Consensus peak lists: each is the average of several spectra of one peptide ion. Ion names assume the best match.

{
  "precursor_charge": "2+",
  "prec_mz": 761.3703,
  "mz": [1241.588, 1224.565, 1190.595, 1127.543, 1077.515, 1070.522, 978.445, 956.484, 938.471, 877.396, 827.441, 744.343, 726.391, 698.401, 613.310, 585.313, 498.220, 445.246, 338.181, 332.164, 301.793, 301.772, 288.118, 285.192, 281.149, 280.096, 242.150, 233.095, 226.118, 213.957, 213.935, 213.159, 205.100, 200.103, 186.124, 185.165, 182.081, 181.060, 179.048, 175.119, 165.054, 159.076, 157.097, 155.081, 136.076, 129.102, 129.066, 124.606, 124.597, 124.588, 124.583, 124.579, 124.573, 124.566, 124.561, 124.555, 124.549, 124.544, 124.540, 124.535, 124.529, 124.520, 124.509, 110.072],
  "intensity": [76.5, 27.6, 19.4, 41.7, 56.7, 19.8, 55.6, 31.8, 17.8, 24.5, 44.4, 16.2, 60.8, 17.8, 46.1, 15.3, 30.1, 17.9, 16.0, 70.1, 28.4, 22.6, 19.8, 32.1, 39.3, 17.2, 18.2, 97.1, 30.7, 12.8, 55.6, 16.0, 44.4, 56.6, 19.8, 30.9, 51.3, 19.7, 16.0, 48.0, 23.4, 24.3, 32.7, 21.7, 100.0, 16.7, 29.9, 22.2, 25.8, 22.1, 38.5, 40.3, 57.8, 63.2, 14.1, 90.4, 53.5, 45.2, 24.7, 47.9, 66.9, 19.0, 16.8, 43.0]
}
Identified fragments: y1 (182.081) | y2 (281.149) | b2 (129.066) | b3 (200.103) | b6 (613.310) | b7 (726.391) | b8 (827.441) | b9 (956.484) | b10 (1070.522) | b11 (1127.543) | b12 (1241.588) | b9-H2O (938.471) | b12-NH3 (1224.565) | a6 (585.313) | a7 (698.401) | internal GAL (242.150) | H immonium (110.072) | Y immonium (136.076)
Plausible peptides:
- AGALYHLTENGNVY (0.99)
Theoretical neutral mass: 1520.7260 Da; Backbone bonds with an ion: 10 of 13; From protein: Catecholate siderophore receptor Fiu (fiu, P75780); Residues: 517-530; Organism: Escherichia coli; Order taken from the database: A1-G2, L4-H6

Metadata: organism=Escherichia coli. Frag. method: HCD.